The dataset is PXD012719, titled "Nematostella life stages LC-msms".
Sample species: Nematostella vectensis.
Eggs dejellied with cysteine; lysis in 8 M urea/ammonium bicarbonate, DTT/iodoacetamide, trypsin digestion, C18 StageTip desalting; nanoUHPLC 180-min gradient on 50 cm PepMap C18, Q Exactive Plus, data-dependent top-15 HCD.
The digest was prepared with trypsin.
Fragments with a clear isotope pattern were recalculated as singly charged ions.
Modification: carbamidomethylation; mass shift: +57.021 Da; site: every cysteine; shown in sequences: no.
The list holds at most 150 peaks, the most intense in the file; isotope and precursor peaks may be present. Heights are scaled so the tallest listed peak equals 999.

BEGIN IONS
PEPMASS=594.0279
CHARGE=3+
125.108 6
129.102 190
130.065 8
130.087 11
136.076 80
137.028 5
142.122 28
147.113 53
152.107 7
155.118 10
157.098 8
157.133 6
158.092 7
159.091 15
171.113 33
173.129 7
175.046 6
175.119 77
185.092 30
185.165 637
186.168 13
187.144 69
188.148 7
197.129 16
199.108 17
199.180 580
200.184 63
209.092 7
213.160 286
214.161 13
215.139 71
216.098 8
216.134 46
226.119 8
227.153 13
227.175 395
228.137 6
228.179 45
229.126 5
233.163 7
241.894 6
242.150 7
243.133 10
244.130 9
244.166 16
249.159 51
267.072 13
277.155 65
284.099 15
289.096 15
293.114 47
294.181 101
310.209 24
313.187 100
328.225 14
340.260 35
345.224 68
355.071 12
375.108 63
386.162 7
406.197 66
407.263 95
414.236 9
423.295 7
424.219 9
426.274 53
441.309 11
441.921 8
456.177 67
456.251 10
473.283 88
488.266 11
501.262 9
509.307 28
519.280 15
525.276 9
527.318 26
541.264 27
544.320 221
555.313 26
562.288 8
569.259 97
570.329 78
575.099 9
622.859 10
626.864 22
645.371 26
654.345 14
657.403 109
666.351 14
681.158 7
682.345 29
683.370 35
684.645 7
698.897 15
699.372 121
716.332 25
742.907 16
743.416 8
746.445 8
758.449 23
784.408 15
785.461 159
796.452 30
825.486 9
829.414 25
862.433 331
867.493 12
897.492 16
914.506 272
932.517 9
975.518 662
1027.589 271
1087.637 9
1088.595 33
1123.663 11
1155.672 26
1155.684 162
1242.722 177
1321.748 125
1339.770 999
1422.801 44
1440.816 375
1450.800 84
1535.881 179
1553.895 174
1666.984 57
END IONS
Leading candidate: LLLTPSKLEQLAQGLR 99%
PTMs: none
Chemical formula: C80H142N22O23
Explained intensity: 57%
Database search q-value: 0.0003
Observed mass: 1779.062 Da
Order taken from the database: G14-L15
Peak labels: y12 (1339.770) | a2 (199.180) | b2 (227.175) | y13 (1440.816) | y8 (914.506) | y9 (1027.589) | y5 (544.320) | y14-H2O (1535.881) | y11 (1242.722) | y14 (1553.895) | y10 (1155.684) | y7 (785.461) | y12-H2O (1321.748) | y6 (657.403) | PSK internal (313.187) | y4 (473.283) | y1 (175.119) | LT internal (215.139) | LT-CO internal (187.144) | y3 (345.224) | a2 isotope (200.184) | y15 (1666.984) | PSKL internal (426.274) | SK internal (216.134) | b2 isotope (228.179) | y13-H2O (1422.801) | PSKLEQ internal (683.370) | b3 (340.260) | GL internal (171.113) | PS internal (185.092) | PSKLE internal (555.313) | TP internal (199.108) | LT-H2O internal (197.129) | LLT internal (328.225) | b10 (1123.663) | b4 (441.309) | LE internal (243.133) | y15-NH3^2 (825.486) | TPSK internal (414.236) | PS-CO internal (157.098) | b4-H2O (423.295) | y1-NH3 (158.092) | LT-CO internal isotope (188.148) | QL internal (242.150)